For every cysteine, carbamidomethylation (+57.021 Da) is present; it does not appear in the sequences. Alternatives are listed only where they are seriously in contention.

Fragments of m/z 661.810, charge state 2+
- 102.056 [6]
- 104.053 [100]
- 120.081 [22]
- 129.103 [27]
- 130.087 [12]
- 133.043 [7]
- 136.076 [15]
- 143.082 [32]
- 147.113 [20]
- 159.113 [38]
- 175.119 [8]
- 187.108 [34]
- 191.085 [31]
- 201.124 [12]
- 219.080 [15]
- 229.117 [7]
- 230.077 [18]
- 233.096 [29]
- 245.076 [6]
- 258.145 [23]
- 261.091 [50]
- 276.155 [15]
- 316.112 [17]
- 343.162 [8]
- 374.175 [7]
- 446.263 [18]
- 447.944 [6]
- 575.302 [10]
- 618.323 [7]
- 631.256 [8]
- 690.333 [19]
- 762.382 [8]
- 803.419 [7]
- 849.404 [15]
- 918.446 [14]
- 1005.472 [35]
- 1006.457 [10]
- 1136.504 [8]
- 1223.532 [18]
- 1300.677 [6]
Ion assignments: 147.11 (y1), 276.16 (y2), 446.26 (y4), 575.30 (y5), 690.33 (y6), 803.42 (y7), 918.45 (y8), 1005.47 (y9), 1136.50 (y10), 1223.53 (y11), 187.11 (b2), 129.10 (y1-H2O), 130.09 (y1-NH3), 258.15 (y2-H2O), 159.11 (a2), 191.09 (internal SM-CO), 201.12 (internal DL-CO), 219.08 (internal SM), 229.12 (internal DL), 245.08 (internal DE), 316.11 (internal DEA), 102.06 (immonium E), 104.05 (immonium M)
Best hit: VSMSDLDEAVEK, 99%
Formula: C54H91N13O23S | Matched intensity: 66% | Backbone bonds with an ion: 10 of 11 | Precursor neutral mass: 1321.605 Da | Stretches of unproven order: A9-V10

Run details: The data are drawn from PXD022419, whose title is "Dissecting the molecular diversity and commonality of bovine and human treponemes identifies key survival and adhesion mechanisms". Sample details: organism: Treponema pedis; material: cell pellet. Proteins were cut into peptides with trypsin. Instrument = Q Exactive.